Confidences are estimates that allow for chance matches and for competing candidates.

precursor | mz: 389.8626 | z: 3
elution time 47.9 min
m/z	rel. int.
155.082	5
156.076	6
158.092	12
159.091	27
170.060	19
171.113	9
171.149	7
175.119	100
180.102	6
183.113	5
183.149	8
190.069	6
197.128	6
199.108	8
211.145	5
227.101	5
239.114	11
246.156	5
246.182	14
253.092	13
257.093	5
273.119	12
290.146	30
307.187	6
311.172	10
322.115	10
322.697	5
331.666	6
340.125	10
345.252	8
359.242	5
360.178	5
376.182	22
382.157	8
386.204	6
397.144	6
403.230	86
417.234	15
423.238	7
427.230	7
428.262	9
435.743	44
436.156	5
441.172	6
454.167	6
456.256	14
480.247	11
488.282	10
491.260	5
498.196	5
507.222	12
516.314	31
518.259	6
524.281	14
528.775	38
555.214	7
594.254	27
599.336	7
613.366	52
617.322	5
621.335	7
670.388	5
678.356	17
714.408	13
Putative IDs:
  GGSDHTPLLDR (confidence 0.99)
Mods: none | Formula: C48H78N16O18 | Precursor mass error: -1.7 ppm | Explained intensity: 53% | Backbone bonds with an ion: 6 of 10 | From protein: Methylated-DNA--protein-cysteine methyltransferase (ogt, Q5LNR9) | Location: 30-40 | Neutral mass: 1166.566 Da
Ion assignments: 175.119 [y1] | 403.230 [y3] | 613.366 [y5] | 516.314 [y4] | 290.146 [y2] | 417.234 [y7-H2O 2+] | 253.092 [internal DH] | 714.408 [y6] | 273.119 [y2-NH3] | 158.092 [y1-NH3] | 239.114 [internal HT] | 340.125 [internal SDH] | 322.115 [internal SDH-H2O] | 171.113 [internal TP-CO] | 199.108 [internal TP] | 183.149 [internal PL-CO] | 555.214 [b6] | 307.187 [y5 2+] | 441.172 [internal SDHT] | 386.204 [y3-NH3] | 518.259 [y9-H2O 2+] | 454.167 [b5] | 397.144 [internal GSDH] | 436.156 [b5-H2O] | 211.145 [internal PL]

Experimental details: Species in the dataset: Alteromonas macleodii and Ruegeria pomeroyi DSS-3. Sample details: strain: DSS-3; material: cells; medium: acetate. Proteolysis was carried out with trypsin. The peptides were measured on Orbitrap Fusion.